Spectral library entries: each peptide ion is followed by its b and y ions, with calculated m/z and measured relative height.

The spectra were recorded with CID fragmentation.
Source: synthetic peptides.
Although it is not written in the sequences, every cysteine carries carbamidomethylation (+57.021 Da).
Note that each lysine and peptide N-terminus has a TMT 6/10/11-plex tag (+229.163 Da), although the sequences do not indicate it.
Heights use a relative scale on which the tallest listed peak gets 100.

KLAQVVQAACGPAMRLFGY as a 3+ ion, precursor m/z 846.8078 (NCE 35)
613.405; 100 [b7(2+)] | 648.924; 58 [b8(2+)] | 786.397; 58 [y6] | 684.442; 57 [b9(2+)] | 549.376; 55 [b6(2+)] |
450.308; 46 [b4(2+)] | 1011.508; 46 [y9] | 1171.539; 41 [y10] | 764.458; 35 [b10(2+)] | 499.255; 34 [y4] |
954.487; 30 [y8] | 1242.576; 25 [y11] | 792.968; 24 [b11(2+)] | 700.512; 23 [b2] | 1077.126; 20 [b16(2+)] |
499.842; 19 [b5(2+)] | 1313.613; 19 [y12] | 1097.745; 15 [b6] | 386.171; 14 [y3] | 1441.672; 14 [y13] |
655.356; 12 [y5] | 998.676; 11 [b5] | 877.013; 10 [b13(2+)] | 1020.584; 10 [b15(2+)] | 1150.660; 8 [b17(2+)] |
899.608; 7 [b4] | 942.534; 7 [b14(2+)] | 587.428; 6 [b1] | 721.339; 5 [y13(2+)] | 586.273; 4 [y10(2+)] |
771.549; 4 [b3] | 820.408; 4 [y15(2+)] | 1225.803; 4 [b7] | 1367.877; 4 [b9] | 621.792; 3 [y11(2+)] |
657.310; 3 [y12(2+)] | 770.874; 3 [y14(2+)] | 1296.840; 3 [b8] | 1540.740; 3 [y14] | 350.760; 2 [b2(2+)] |
857.434; 2 [y7] | 919.956; 2 [y17(2+)] | 1179.171; 2 [b18(2+)] | 294.218; 1 [b1(2+)] | 477.747; 1 [y8(2+)] |
1639.808; 1 [y15]

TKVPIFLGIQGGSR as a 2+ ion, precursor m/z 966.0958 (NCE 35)
1144.749; 100 [b6] | 787.544; 55 [b3] | 688.476; 38 [b2] | 934.510; 31 [y9] | 657.931; 22 [b8(2+)] |
1243.716; 18 [y12] | 778.502; 13 [b10(2+)] | 800.990; 13 [y13(2+)] | 997.681; 11 [b5] | 1257.833; 9 [b7] |
1427.939; 9 [b9] | 674.358; 8 [y7] | 714.473; 8 [b9(2+)] | 1600.974; 8 [y13] | 1757.073; 8 [b13] |
629.420; 7 [b7(2+)] | 879.040; 7 [b13(2+)] | 1314.855; 7 [b8] | 1555.998; 7 [b10] | 376.194; 5 [y4] |
835.524; 4 [b12(2+)] | 807.013; 3 [b11(2+)] | 884.597; 3 [b4] | 331.218; 2 [b1] | 504.252; 2 [y5] |
617.337; 2 [y6] | 1047.595; 2 [y10] | 1613.019; 1 [b11]

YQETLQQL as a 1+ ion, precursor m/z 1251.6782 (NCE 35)
992.525; 100 [b6] | 1120.584; 94 [b7] | 864.466; 58 [b5] | 751.382; 42 [b4] | 650.335; 29 [b3] |
521.292; 11 [b2] | 393.234; 4 [b1] | 859.452; 2 [y7]

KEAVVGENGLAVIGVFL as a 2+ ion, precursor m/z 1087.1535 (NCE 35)
898.538; 100 [b14(2+)] | 763.951; 66 [b11(2+)] | 948.072; 64 [b15(2+)] | 813.485; 55 [b12(2+)] | 870.027; 55 [b13(2+)] |
1021.606; 44 [b16(2+)] | 728.432; 40 [b10(2+)] | 1042.666; 15 [b6] | 671.890; 13 [b9(2+)] | 886.576; 13 [b4] |
985.645; 11 [b5] | 643.379; 9 [b8(2+)] | 1625.963; 9 [b12] | 716.471; 6 [b2] | 787.508; 6 [b3] |
1455.857; 6 [b10] | 587.428; 4 [b1] | 1002.598; 4 [y10] | 1526.894; 4 [b11] | 1171.709; 3 [b7] |
548.344; 2 [y5] | 888.555; 2 [y9] | 1285.752; 2 [b8] | 1457.836; 2 [y15] | 647.413; 1 [y6] |
718.450; 1 [y7] | 1131.641; 1 [y11] | 1188.662; 1 [y12]

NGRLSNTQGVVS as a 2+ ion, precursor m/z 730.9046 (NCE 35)
678.383; 100 [b11(2+)] | 628.849; 99 [b10(2+)] | 579.315; 34 [b9(2+)] | 550.804; 7 [b8(2+)] | 670.420; 7 [b4] |
486.775; 3 [b7(2+)] | 704.357; 3 [y7] | 1256.691; 3 [b10] | 344.213; 1 [b1] | 557.336; 1 [b3] |
1100.601; 1 [b8] | 1157.622; 1 [b9]

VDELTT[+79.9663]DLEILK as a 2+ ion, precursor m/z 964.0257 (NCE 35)
376.276; 100 [y1] | 731.486; 65 [y4] | 844.570; 62 [y5] | 489.360; 46 [y2] | 686.392; 41 [b4] |
444.266; 38 [b2] | 1551.776; 38 [b11] | 573.308; 32 [b3] | 602.444; 27 [y3] | 621.333; 27 [y8(2+)] |
787.440; 27 [b5] | 1083.481; 19 [b7] | 1140.611; 19 [y7] | 1325.608; 19 [b9] | 329.239; 16 [b1] |
1241.659; 16 [y8] | 570.809; 11 [y7(2+)] | 742.397; 11 [y10(2+)] | 1196.565; 11 [b8] | 1438.692; 11 [b10] |
677.875; 8 [y9(2+)] | 968.454; 5 [b6] | 1598.813; 5 [y11] | 480.302; 3 [y6(2+)] | 1354.743; 3 [y9]

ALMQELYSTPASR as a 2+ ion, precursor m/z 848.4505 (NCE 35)
802.433; 100 [b5] | 894.468; 76 [y8] | 915.517; 76 [b6] | 1282.610; 64 [y11] | 781.384; 56 [y7] |
1078.580; 56 [b7] | 414.291; 52 [b2] | 1151.569; 52 [y10] | 1395.694; 52 [y12] | 545.332; 44 [b3] |
618.321; 44 [y6] | 673.390; 44 [b4] | 1023.511; 44 [y9] | 430.241; 40 [y4] | 301.207; 36 [b1] |
1165.612; 28 [b8] | 1266.660; 20 [b9] | 531.289; 16 [y5] | 1521.782; 12 [b12] | 1434.750; 4 [b11]